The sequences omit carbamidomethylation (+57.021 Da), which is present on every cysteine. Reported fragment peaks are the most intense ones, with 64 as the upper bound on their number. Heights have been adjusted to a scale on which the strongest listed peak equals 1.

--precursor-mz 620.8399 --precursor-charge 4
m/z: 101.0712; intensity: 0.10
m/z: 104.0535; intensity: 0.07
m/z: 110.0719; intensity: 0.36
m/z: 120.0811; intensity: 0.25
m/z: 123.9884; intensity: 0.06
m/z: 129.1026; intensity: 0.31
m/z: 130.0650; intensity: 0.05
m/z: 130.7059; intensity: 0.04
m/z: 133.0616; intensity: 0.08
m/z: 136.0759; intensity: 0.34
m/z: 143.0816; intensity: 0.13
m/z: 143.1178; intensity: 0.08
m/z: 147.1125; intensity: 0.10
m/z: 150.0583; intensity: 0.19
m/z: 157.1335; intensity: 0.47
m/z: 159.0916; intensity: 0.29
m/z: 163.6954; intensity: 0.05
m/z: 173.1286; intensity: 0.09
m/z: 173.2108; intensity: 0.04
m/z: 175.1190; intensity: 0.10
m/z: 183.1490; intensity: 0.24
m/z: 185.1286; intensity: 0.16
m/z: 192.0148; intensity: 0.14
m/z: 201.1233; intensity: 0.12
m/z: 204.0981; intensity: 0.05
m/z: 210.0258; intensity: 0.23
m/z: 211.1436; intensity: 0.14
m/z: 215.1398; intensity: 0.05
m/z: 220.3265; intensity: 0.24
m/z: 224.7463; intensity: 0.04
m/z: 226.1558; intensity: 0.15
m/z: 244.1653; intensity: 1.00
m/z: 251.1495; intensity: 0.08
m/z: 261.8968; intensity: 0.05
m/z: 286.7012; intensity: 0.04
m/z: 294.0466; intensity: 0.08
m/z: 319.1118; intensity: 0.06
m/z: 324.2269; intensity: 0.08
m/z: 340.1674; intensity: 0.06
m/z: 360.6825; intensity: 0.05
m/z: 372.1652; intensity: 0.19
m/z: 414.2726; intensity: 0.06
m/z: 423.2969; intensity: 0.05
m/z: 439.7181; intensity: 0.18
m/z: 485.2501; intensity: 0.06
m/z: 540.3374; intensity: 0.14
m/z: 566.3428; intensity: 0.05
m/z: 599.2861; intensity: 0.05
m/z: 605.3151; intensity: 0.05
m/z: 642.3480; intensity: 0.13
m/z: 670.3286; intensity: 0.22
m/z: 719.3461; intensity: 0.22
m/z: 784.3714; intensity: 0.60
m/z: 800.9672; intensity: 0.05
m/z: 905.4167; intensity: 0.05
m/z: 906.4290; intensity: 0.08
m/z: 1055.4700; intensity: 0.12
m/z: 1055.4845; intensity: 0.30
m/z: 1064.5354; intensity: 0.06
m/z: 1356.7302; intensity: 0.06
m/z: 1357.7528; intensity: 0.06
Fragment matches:
ion	m/z
y1	147.1125
y2	244.1653
y4	414.2726
y10	1064.5354
b3	372.1652
b4	485.2501
b6	599.2861
b7	670.3286
b8	784.3714
y1-H2O	129.1026
y2-H2O	226.1558
internal PLI	324.2269
internal PLIV	423.2969
imm. Q	101.0712
imm. H	110.0719
imm. Y	136.0759
Best match: YAHLGGANPPLIVIHGNQVDAVPK (0.90)
Modifications: none
Molecular formula: C113H178N32O31
Bond coverage: 9 of 23
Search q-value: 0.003
Precursor neutral mass: 2479.330 Da
Residues the ladder does not order: Y1-H3, P9-I14, H15-D20, A21-V22

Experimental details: Proteolytic enzyme: trypsin. Which instrument? Orbitrap Fusion. Multiply charged fragments may be listed at their singly charged m/z, since the data were charge-deconvoluted.